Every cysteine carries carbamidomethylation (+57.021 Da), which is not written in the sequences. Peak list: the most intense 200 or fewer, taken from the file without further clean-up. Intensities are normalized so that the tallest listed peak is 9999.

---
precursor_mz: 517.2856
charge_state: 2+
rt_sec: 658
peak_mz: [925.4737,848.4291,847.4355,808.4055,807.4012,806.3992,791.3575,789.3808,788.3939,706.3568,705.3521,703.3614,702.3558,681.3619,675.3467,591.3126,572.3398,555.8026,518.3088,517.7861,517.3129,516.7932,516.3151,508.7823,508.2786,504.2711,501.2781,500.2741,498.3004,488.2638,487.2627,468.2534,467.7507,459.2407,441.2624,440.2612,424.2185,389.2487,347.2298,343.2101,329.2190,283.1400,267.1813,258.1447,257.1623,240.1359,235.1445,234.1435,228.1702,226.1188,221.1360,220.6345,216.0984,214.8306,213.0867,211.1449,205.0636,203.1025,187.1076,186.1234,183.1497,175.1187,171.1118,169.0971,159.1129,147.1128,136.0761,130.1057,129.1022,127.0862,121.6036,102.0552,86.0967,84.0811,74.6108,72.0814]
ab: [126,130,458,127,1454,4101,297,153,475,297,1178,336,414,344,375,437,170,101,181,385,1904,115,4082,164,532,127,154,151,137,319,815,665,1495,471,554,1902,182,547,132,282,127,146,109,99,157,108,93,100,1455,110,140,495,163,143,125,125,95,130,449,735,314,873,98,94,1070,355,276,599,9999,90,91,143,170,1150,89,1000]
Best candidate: VKTNSDLTR
Estimated confidence: 99%
Mods: none
Monoisotopic mass: 1032.5564 Da
Precursor mass error: +0.3 ppm
Matched intensity: 35%
Cleavages seen: 6 of 8
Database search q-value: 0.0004
Neutral mass: 1032.557 Da
Peak assignments: 806.40 = y7, 467.75 = y8^2+, 228.17 = b2, 807.40 = y7 isotope, 705.35 = y6, 84.08 = Imm-K-NH3, 72.08 = Imm-V, 175.12 = y1, 468.25 = y8^2+ isotope, 389.25 = y3, 508.28 = precursor-H2O^2+, 788.39 = y7-H2O, 459.24 = y8-NH3^2+, 591.31 = y5, 706.36 = y6 isotope, 86.10 = Imm-L/I, 508.78 = precursor-H2O^2+ isotope, 329.22 = b3, 808.41 = y7 2nd isotope, 211.14 = b2-NH3

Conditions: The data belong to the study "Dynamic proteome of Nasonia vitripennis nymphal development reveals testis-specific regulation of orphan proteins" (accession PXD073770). Source species: Nasonia vitripennis. The proteins were cleaved with trypsin. The spectra were recorded on Q Exactive HF.